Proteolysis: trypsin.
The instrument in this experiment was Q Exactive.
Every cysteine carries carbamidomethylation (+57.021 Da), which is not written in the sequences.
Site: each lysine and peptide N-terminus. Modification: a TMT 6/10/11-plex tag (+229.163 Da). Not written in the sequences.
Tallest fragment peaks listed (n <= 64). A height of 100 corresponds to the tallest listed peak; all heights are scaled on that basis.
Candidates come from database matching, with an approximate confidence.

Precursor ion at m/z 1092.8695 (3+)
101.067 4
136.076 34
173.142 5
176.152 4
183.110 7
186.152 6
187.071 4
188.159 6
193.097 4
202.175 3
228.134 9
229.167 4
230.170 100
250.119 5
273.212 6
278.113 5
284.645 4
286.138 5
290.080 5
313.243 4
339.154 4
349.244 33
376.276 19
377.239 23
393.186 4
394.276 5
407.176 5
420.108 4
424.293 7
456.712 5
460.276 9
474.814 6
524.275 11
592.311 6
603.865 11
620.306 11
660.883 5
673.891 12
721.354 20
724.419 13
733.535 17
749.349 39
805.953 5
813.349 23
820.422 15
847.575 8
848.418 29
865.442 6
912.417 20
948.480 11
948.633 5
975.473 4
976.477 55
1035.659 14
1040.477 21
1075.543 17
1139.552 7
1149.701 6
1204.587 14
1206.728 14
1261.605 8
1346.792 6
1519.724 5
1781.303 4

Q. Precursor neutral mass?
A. It is 3275.587 Da, since (m/z − 1.00728) × 3 gives that value.

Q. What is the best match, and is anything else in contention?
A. FM(+15.99)CEVQVEGYNYTGM(+15.99)GNSTNKK, 99%

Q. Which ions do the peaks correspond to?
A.
ion	m/z
imm(Y)	136.076
intact tag	230.170
internal VEG	286.138
a1	349.244
y1	376.276
b1	377.239
y3 2+	424.293
b2-CH4SO	460.276
y4 2+	474.814
b2	524.275
y7 2+	603.865
b3-CH4SO	620.306
y2	733.535
b4-CH4SO	749.349
b4	813.349
y3	847.575
b5-CH4SO	848.418
b5	912.417
y4	948.633
b6-CH4SO	976.477
y5	1035.659
b6	1040.477
b7-CH4SO	1075.543
b7	1139.552
y6	1149.701
b8-CH4SO	1204.587
y7	1206.728
b9-CH4SO	1261.605

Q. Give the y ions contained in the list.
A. y1, y2, y3, y4, y5, y6 and y7.